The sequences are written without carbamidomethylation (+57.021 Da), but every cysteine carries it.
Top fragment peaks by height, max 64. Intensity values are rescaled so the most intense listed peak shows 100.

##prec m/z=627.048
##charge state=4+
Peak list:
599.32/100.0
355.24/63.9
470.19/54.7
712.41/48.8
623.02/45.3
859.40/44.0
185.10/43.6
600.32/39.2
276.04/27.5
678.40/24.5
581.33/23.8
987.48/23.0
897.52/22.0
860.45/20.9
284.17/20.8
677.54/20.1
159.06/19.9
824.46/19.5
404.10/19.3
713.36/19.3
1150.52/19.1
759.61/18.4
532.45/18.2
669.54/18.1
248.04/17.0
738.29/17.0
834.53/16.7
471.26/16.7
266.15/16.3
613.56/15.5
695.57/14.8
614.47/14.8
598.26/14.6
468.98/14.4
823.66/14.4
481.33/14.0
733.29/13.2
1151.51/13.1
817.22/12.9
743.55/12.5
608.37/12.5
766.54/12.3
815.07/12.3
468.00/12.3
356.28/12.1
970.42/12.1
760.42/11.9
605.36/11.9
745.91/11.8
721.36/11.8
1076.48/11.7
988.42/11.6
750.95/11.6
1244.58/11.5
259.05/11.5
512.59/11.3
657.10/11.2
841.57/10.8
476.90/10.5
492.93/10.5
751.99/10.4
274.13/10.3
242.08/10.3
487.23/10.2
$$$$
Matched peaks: y(1) +R[Label:13C(6)15N(4)] (185.10), y(2) +V (284.17), y(3) +A (355.24), y(4) +D (470.19), y(5) +E (599.32), y(6) +L (712.41), y(7) +F (859.40), y(8) +Q (987.48), y(9) +Y (1150.52), b(2) +DC (276.04), b(3) +Q (404.10), b(11)(2+) (678.40), b(14)(2+) +YQF (897.52), y(2)-H2O (266.15), y(8)-NH3 (970.42), b(10)-H2O(2+) (605.36), b(12)-H2O(2+) (750.95), b(13)-H2O(2+) (815.07), a(2) (248.04), y(3) iso1 (356.28), y(4) iso1 (471.26), y(5) iso1 (600.32), y(6) iso1 (713.36), y(7) iso1 (860.45), y(8) iso1 (988.42), y(9) iso1 (1151.51)
Plausible peptides:
1. DCQLNAHK[Label:13C(6)15N(2)]DHQYQFLEDAVR[Label:13C(6)15N(4)]	0.99
Formula: C94[13C]12H159N27[15N]6O35S; Theoretical neutral mass: 2504.1622 Da; Matched intensity: 56%; Source protein: Transcription intermediary factor 1-beta (TRIM28, Q13263); Protein positions: 231-250; Organism: Homo sapiens; Observed mass: 2504.163 Da; Residues the ladder does not order: D1-C2, L4-Q11

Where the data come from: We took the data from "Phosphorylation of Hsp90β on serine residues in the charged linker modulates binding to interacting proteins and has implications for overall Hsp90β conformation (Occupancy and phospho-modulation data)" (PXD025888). Source species: Homo sapiens. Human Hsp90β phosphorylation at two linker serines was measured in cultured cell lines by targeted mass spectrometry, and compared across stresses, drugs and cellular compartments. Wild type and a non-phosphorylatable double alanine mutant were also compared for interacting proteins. Acquired on Orbitrap Fusion. Fragment m/z values are accurate only to about 0.5.